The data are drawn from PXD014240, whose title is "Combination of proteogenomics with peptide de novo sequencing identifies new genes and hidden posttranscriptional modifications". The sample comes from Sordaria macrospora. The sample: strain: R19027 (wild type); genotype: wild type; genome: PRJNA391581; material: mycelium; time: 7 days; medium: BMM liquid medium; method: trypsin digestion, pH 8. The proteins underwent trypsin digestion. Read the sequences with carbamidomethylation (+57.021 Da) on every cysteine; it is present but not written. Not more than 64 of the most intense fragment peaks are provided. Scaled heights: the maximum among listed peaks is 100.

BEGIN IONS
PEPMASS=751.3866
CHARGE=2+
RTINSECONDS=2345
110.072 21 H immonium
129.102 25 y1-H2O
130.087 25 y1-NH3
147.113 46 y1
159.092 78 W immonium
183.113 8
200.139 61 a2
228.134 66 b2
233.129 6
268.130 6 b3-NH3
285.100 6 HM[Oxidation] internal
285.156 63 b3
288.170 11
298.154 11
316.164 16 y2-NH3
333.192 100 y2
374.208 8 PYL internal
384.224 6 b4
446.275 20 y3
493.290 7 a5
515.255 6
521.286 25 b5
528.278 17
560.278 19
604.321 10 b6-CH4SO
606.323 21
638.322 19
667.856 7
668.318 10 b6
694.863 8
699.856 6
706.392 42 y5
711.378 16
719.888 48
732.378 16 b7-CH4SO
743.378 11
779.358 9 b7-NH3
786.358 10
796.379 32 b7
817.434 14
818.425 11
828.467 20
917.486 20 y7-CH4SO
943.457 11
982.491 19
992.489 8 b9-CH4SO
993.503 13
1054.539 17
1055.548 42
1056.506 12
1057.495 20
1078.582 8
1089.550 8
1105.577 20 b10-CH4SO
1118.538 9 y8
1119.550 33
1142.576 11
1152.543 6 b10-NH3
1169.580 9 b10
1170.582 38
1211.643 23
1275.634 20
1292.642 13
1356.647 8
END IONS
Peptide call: NLGVHM[Oxidation]QPYLWK
Assignment confidence: 99%
Not ruled out: none in contention
PTMs: oxidation on M6 | Calculated mass: 1500.7548 Da | Error: +2.6 ppm | Intensity explained: 58% | Cleavages seen: 9 of 11 | Organism: Sordaria macrospora